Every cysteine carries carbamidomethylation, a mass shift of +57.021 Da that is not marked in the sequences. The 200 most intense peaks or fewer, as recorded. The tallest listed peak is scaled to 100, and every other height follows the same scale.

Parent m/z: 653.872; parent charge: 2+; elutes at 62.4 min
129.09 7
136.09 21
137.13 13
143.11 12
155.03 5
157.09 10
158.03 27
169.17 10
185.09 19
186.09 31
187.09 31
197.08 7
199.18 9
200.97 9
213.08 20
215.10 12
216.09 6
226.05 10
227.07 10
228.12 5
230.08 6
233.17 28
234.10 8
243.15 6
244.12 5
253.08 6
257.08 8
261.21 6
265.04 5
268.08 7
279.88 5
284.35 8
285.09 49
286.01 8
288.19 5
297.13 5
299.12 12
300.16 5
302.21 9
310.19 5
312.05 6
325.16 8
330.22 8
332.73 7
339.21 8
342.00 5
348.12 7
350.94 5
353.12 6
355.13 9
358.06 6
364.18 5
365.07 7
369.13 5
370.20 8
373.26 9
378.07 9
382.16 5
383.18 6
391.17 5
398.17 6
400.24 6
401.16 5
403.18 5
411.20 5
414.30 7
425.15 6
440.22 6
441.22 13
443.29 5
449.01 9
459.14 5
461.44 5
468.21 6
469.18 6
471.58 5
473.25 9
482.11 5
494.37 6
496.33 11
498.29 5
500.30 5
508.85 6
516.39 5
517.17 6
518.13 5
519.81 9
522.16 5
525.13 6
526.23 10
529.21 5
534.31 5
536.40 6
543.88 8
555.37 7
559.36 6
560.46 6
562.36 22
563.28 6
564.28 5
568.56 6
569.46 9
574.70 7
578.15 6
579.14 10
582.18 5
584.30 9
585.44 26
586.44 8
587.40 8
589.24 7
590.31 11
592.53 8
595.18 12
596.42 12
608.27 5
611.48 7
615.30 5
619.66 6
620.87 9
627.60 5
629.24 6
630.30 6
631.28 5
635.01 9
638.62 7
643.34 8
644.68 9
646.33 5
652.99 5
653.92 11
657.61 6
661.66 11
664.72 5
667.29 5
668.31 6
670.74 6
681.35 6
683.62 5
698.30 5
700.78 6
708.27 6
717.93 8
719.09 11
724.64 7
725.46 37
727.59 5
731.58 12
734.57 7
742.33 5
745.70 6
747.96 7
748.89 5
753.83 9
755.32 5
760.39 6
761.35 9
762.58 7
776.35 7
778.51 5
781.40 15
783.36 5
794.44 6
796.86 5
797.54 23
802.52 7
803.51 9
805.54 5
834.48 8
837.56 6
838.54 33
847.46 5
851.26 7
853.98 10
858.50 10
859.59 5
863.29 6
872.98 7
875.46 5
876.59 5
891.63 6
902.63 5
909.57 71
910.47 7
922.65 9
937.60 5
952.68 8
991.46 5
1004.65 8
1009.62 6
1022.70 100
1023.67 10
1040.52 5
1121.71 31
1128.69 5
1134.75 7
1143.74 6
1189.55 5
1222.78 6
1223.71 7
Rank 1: NAVLAIYTIYR[+10.0083] (99%)
Chemical formula: C55[13C]6H97N11[15N]4O16 | Share of listed intensity explained: 26% | Cleavages seen: 7 of 10 | Taxon: Homo sapiens | Precursor neutral mass: 1305.729 Da | Stretches of unproven order: N1-A2, T8-Y10
Fragment annotation: immonium Y (136.09) | b2-NH3 (169.17) | y1 (185.09) | b2 (186.09) | b3 (285.09) | y2-H2O (330.22) | a4 (370.20) | y3-H2O (443.29) | y4 (562.36) | y4 M+1 (563.28) | y5 (725.46) | y6 (838.54) | y7 (909.57) | y7 M+1 (910.47) | y8-H2O (1004.65) | y8 (1022.70) | y8 M+1 (1023.67) | y9 (1121.71)

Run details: The sample was sourced from Homo sapiens. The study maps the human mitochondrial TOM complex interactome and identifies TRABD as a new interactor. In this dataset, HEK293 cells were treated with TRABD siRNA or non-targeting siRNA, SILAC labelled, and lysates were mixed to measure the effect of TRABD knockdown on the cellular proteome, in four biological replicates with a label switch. Conditions of this sample: strain: HEK293 Flp-In T-REx; material: whole cell lysate; medium: SILAC DMEM high glucose with 10% dialyzed FBS; time: 72 h after siRNA transfection; silac mix: TRABD siRNA versus non-targeting siRNA. Peptides were produced with trypsin as the protease. Acquisition details: instrument Orbitrap Ascend, fragmentation HCD. Fragments were measured at unit resolution, so match them within 0.5 m/z.